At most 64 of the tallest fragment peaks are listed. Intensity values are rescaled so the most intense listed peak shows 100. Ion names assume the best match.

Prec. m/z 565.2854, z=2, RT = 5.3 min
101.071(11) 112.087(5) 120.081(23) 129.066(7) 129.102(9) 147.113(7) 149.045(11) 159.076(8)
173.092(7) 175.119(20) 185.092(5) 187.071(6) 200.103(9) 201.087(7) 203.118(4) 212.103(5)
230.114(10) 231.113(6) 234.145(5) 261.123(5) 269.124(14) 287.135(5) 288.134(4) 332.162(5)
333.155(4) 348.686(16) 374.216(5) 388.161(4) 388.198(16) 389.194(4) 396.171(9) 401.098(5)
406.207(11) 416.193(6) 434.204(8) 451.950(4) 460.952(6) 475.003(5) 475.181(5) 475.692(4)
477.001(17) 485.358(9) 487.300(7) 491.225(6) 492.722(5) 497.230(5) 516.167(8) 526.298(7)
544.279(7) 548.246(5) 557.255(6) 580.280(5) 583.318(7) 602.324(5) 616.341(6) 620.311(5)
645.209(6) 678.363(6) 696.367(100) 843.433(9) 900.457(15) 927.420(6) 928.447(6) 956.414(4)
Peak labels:
| m/z | ion |
|---|---|
| 147.113 | y1 |
| 526.298 | y5 |
| 583.318 | y6 |
| 696.367 | y7 |
| 348.686 | y7++ |
| 843.433 | y8 |
| 900.457 | y9 |
| 129.066 | b2 |
| 230.114 | b3 |
| 287.135 | b4 |
| 434.204 | b5 |
| 129.102 | y1-H2O |
| 212.103 | b3-H2O |
| 269.124 | b4-H2O |
| 416.193 | b5-H2O |
| 101.071 | a2 |
| 406.207 | a5 |
| 159.076 | int. TG |
| 173.092 | int. AT |
| 261.123 | int. FP[+15.9949] |
| 120.081 | imm(F) |
Candidate peptides:
  GATGFP[+15.9949]GPQGPK: good
PTMs: oxidation on P6; Formula: C50H76N14O16; Share of listed intensity explained: 51%; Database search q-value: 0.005; Protein match: Viking, isoform A (vkg, Q9VMV5); Location: 1118-1129; Precursor neutral mass: 1128.556 Da

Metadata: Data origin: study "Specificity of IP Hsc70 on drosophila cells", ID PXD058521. Taxonomy: Drosophila melanogaster. Conditions of this sample: material: cells. Peptides were generated by digestion with trypsin. Measured on Q Exactive HF (HCD).